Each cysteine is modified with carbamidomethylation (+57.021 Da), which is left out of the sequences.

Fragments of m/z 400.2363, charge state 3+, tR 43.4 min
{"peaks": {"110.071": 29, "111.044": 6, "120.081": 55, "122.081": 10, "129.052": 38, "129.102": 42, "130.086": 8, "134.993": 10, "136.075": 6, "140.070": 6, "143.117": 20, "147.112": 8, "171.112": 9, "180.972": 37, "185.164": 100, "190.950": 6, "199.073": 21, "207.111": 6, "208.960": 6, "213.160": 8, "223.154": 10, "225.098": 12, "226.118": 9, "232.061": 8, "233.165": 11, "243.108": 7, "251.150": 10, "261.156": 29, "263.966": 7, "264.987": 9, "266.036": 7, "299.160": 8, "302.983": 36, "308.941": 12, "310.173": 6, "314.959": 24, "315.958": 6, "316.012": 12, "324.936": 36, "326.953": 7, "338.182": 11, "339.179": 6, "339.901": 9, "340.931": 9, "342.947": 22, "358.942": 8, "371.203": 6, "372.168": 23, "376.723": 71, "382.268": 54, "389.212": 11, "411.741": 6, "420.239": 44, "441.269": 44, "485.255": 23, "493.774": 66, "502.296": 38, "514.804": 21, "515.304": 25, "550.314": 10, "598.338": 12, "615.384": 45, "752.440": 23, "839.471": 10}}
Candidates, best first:
1. VIFSHLIQNK, probability 99%
Modifications: none
Calculated monoisotopic mass: 1197.6870 Da
Bond coverage: 9 of 9
Source protein: DEP domain-containing protein 7 (DEPDC7, Q96QD5)
Residues: 74-83
Species: Homo sapiens
Observed mass: 1197.687 Da
Stretches of unproven order: none
Ion assignments: 110.071 = imm(H), 120.081 = imm(F), 129.102 = y1-H2O, 130.086 = y1-NH3, 147.112 = y1, 185.164 = a2, 213.160 = b2, 223.154 = int(HL-CO), 225.098 = int(SH), 243.108 = int(QN), 251.150 = int(HL), 261.156 = y2, 338.182 = int(SHL), 371.203 = y3-H2O, 372.168 = int(FSH), 376.723 = y6^2, 389.212 = y3, 420.239 = y7^2, 485.255 = y8-NH3^2, 493.774 = y8^2, 502.296 = y4, 550.314 = y9^2, 615.384 = y5, 752.440 = y6, 839.471 = y7

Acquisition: The sample is from Homo sapiens. Tandem mass spectra were obtained by HCD.